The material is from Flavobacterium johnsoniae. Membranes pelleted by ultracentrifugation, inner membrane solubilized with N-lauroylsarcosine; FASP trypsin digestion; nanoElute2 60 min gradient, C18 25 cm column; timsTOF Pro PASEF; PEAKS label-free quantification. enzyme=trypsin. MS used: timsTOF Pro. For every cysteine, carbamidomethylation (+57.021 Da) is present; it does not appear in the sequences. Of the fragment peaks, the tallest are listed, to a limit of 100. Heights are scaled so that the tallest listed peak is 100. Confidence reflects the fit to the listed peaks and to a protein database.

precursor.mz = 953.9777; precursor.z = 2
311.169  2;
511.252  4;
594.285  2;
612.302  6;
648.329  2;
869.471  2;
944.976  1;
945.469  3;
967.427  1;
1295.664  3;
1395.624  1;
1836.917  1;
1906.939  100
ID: APAAAETPEEAPAAEEKPK
Confidence: 0.90
PTMs: none
Theoretical neutral mass: 1905.9320 Da
Precursor mass error: +4.6 ppm
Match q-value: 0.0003
Source protein: Uncharacterized protein (Fjoh_2533, A5FGV6)
Residues: 129-147
Species: Flavobacterium johnsoniae
Termini: one end was not made by the enzyme
Order not shown by the fragments: A1-A4, A5-E6, P8-E10, P12-K19
Peak annotations: y8 at 869.471 | y12 at 1295.664 | y12^2 at 648.329 | b4 at 311.169 | b6 at 511.252 | b7 at 612.302 | b10 at 967.427 | b7-H2O at 594.285 | precursor-H2O^2 at 944.976 | precursor-NH3^2 at 945.469 | precursor at 1906.939